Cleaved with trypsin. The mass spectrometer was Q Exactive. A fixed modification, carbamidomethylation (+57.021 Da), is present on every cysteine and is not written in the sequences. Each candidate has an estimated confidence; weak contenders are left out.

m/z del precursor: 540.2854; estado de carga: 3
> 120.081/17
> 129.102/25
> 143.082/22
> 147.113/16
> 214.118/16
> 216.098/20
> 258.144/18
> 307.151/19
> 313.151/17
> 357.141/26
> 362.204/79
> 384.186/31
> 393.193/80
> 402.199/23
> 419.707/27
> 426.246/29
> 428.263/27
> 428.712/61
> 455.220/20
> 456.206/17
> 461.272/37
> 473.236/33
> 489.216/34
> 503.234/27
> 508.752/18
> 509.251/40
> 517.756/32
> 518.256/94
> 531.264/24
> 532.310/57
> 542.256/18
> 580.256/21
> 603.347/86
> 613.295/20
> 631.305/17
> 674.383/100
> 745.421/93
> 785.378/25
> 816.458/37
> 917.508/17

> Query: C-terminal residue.
Lysine (K)

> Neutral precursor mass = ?
By the relation M = (m/z − 1.00728) × 3, M is 1617.834 Da.

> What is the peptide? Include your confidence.
QSSAVSAATAAAAAVSQK 99%

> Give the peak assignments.
129.102 y1-H2O | 143.082 int. AA | 147.113 y1 | 214.118 int. AAA | 216.098 b2 | 258.144 y2-NH3 | 357.141 b4-NH3 | 362.204 y3 | 456.206 b5-NH3 | 461.272 y4 | 473.236 b5 | 532.310 y5 | 542.256 b6-H2O | 603.347 y6 | 613.295 b7-H2O | 631.305 b7 | 674.383 y7 | 745.421 y8 | 785.378 b9-H2O | 816.458 y9 | 917.508 y10

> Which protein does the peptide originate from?
BcDNA.LD23634 (BcDNA.LD23634, Q9V3Y5), residues 792 to 809.

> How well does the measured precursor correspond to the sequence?
Calculated m/z: 540.2847; error: +1.3 ppm.

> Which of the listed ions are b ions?
b2, b5 and b7.

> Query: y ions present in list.
y1, y3, y4, y5, y6, y7, y8, y9 and y10.